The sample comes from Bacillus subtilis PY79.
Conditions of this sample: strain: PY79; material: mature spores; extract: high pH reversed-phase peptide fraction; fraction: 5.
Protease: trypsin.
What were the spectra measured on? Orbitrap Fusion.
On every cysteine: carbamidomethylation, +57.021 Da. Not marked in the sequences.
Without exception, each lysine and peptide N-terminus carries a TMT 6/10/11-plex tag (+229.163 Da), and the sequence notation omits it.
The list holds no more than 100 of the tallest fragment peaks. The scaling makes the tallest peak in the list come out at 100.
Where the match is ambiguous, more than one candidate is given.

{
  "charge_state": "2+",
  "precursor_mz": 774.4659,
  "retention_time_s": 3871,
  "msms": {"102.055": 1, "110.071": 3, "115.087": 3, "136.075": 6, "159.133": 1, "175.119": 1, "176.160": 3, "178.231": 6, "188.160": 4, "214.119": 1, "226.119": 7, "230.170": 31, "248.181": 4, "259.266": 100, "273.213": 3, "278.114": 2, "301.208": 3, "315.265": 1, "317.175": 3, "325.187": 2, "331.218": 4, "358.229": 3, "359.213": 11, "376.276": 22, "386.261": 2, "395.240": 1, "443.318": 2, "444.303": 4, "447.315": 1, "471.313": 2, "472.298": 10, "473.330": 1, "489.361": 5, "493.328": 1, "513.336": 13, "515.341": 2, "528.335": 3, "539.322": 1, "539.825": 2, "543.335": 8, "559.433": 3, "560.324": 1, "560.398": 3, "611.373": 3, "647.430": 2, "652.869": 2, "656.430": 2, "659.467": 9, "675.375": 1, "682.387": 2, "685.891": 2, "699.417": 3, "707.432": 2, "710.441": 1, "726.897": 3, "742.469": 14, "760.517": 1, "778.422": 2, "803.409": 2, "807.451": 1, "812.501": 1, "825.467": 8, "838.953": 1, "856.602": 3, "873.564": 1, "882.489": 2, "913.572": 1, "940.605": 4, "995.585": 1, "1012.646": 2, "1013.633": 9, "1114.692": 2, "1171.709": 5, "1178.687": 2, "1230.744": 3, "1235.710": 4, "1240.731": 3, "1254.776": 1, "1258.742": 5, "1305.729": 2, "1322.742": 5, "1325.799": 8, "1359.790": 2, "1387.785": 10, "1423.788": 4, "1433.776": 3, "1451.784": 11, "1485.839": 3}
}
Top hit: AGLGM(+15.99)VDGILK (90%)
Mods: oxidation on M5
Molecular formula: C63[13C]8H124N14[15N]2O19S
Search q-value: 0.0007
Stretches of unproven order: V6-D7, G8-I9
Ions assigned: 230.170: tag ion, 273.213: a_1, 301.208: b_1, 358.229: b_2, 376.276: y_1, 443.318: a_3, 471.313: b_3, 489.361: y_2, 528.335: b_4, 611.373: b_5-CH4SO, 659.467: y_4, 675.375: b_5, 710.441: b_6-CH4SO, 742.469: precursor-CH4SO 2+, 825.467: b_7-CH4SO, 873.564: y_6, 882.489: b_8-CH4SO